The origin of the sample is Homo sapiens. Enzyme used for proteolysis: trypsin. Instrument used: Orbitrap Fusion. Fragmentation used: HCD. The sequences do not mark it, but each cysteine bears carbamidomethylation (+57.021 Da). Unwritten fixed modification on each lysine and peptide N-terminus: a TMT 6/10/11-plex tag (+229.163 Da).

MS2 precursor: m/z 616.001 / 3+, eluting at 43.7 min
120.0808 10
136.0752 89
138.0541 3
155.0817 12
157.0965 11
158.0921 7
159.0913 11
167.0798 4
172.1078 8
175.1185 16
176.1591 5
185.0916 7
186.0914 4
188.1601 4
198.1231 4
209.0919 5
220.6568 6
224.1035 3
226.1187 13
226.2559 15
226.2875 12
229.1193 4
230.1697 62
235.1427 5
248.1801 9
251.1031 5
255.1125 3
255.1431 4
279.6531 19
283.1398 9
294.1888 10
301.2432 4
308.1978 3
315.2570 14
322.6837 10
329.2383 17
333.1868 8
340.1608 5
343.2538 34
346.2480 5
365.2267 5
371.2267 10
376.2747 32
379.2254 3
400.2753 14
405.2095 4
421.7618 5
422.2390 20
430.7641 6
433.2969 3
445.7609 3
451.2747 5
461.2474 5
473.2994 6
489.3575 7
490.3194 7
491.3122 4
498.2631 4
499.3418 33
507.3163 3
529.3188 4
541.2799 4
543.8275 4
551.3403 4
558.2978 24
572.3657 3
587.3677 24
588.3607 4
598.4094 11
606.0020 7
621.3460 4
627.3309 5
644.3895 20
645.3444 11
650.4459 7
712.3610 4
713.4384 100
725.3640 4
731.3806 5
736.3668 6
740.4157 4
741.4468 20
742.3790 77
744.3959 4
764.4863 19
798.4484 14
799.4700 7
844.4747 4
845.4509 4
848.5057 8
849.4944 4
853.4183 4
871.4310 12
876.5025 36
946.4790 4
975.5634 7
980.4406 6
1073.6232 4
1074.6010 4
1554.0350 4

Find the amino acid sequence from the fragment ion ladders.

In neutral form, the 3+ precursor at m/z 616.001 has a mass of 1844.981 Da.

In the y series, reading runs from the C-terminus and begins at water plus a proton (19.018):
y1 175.1185: +156.1007 = R
y3 333.1868: +158.0683 = a gap consistent with A + S, or G + T
y4 461.2474: +128.0606 = Q
y5 558.2978: +97.0504 = P
y7 742.3790: +184.0812 = a gap consistent with P + S
y8 871.4310: +129.0520 = E
Last y ion to whole peptide (MH+): 974.56 = a gap, left open

b ions read from the N-terminal end; the starting point is a proton (1.007):
b1 329.2383: +328.2310 = V with the terminal +229.16
b2 400.2753: +71.0370 = A
b3 499.3418: +99.0665 = V
b4 598.4094: +99.0676 = V
b5 713.4384: +115.0290 = D
b6 876.5025: +163.0641 = Y
b7 975.5634: +99.0609 = V

These singly charged ions give only part of the sequence: VAVVDYVE[184.0812 Da]PQ[158.0683 Da]R.

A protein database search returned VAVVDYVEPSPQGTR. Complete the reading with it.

PS weighs 184.085, for the gap of 184.0812.
GT weighs 158.069, for the gap of 158.0683.
Whole peptide: calculated 1844.984 Da, measured 1844.981.

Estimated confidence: 99%
Ion assignments: immonium Y (136.0752); internal PS-CO (157.0965); y1-NH3 (158.0921); internal PS-H2O (167.0798); y1 (175.1185); internal PS (185.0916); internal PQ-CO (198.1231); internal PQ (226.1187); internal VE (229.1193); whole tag (230.1697); y5++ (279.6531); internal PQG (283.1398); a1 (301.2432); b1 (329.2383); y3 (333.1868); b2 (400.2753); y4 (461.2474); b3 (499.3418); y5-NH3 (541.2799); y5 (558.2978); b4 (598.4094); b5 (713.4384); y7-NH3 (725.3640); y7 (742.3790); a6 (848.5057); y8-H2O (853.4183); y8 (871.4310); b6 (876.5025); b7 (975.5634)